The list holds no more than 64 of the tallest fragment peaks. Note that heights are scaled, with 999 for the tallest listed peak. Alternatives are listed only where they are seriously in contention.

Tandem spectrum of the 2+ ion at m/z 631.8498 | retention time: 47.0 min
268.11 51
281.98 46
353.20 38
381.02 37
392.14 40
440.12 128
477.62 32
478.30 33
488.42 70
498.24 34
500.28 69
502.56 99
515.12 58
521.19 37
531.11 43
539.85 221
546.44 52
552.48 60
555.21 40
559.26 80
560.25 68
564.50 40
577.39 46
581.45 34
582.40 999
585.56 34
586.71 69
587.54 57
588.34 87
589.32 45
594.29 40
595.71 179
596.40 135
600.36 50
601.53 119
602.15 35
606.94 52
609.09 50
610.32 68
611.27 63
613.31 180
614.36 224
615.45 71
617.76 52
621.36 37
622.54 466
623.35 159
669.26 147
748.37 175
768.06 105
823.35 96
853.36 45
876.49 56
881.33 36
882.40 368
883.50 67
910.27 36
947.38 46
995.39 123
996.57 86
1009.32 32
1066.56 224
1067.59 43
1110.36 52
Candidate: VAAVQPSDNISR(+6)
Confidence: speculative, 30%
Lower-ranked matches: -
Observed mass: 1261.685 Da
Interpreted peaks:
| m/z | ion |
|---|---|
| 268.11 | y2 |
| 381.02 | y3 |
| 582.40 | y11++ |
| 610.32 | y5 |
| 622.54 | prec-H2O++ |
| 768.06 | b8 |
| 882.40 | b9 |
| 883.50 | b9 13C |
| 995.39 | b10 |
| 996.57 | b10 13C |

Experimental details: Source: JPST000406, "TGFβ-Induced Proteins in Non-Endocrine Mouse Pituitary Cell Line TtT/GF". Species: Mus musculus. Conditions of this sample: strain: TtT/GF; material: cultured cells; silac mix: vehicle (light) and SB431542 TGFβ receptor I inhibitor (heavy); fraction: fraction 10. Proteins were proteolysed with trypsin. Mass spectrometer: LTQ Orbitrap. Fragment m/z values are accurate only to about 0.5.